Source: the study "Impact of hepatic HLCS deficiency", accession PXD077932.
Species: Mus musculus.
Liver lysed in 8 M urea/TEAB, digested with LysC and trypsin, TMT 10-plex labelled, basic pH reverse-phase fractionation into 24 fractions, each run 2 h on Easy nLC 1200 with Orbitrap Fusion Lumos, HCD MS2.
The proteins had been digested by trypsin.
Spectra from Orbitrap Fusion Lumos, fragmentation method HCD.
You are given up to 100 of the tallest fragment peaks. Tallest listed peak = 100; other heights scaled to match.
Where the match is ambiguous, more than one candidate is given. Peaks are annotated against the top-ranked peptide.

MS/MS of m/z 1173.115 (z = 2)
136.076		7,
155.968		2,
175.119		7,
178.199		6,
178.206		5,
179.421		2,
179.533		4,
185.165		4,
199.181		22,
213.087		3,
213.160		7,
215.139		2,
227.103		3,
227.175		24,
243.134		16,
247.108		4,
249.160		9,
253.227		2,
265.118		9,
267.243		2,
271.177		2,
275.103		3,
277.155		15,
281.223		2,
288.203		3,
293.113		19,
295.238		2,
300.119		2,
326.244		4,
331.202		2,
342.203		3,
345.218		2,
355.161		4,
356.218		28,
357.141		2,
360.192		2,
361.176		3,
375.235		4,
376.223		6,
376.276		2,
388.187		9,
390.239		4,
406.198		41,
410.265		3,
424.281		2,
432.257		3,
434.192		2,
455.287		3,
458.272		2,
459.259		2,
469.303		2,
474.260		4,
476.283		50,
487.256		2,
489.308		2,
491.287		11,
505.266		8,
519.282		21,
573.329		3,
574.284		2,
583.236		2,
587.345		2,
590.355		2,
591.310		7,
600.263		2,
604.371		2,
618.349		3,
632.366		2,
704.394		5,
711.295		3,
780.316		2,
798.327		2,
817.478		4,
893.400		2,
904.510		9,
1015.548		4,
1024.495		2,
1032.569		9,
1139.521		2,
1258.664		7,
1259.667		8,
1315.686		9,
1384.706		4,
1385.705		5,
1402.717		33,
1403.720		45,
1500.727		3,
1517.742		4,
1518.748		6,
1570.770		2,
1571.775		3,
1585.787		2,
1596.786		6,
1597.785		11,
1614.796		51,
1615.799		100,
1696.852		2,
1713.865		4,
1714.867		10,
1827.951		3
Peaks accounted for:
175.119 y1 +R
288.203 y2 +L
375.235 y3 +S
476.283 y4 +T
591.310 y5 +D
704.394 y6 +L
817.478 y7 +L
904.510 y8 +S
1032.569 y9 +Q
1258.664 y11 +PE
1315.686 y12 +G
1402.717 y13 +S
1517.742 y14 +D
1614.796 y15 +P
1713.865 y16 +V
227.175 b2 +II
356.218 b3 +E
519.282 b4 +Y
632.366 b5 +L
271.177 y2-NH3
458.272 y4-H2O
459.259 y4-NH3
574.284 y5-NH3
1015.548 y9-NH3
1384.706 y13-H2O
1500.727 y14-NH3
1596.786 y15-H2O
1597.785 y15-NH3
1696.852 y16-NH3
199.181 a2
491.287 a4
604.371 a5
185.165 internal-LV-CO
213.087 internal-PD
213.160 internal-LV
215.139 internal-IE-CO
227.103 internal-PE
243.134 internal-IE
249.160 internal-YL-CO
265.118 internal-EY-CO
275.103 internal-EY-H2O
277.155 internal-YL
293.113 internal-EY
300.119 internal-PDS
342.203 internal-LLD
355.161 internal-PEQ
357.141 internal-PDSG
376.223 internal-YLV
388.187 internal-IEY-H2O
406.198 internal-IEY
505.266 internal-EYLV
583.236 internal-PDSGPE
136.076 immonium Y
1259.667 y11 isotope
1385.705 y13-H2O isotope
1403.720 y13 isotope
1518.748 y14 isotope
Interpretation: IIEYLVPDSGPEQSLLDTSLR
Est. probability: 99%
Modifications: none | Molecular formula: C104H169N25O36 | Theoretical neutral mass: 2344.2162 Da | Explained intensity: 73% | Backbone bonds with an ion: 18 of 20 | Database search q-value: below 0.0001 | Taxon: Mus musculus | Order taken from the database: P11-E12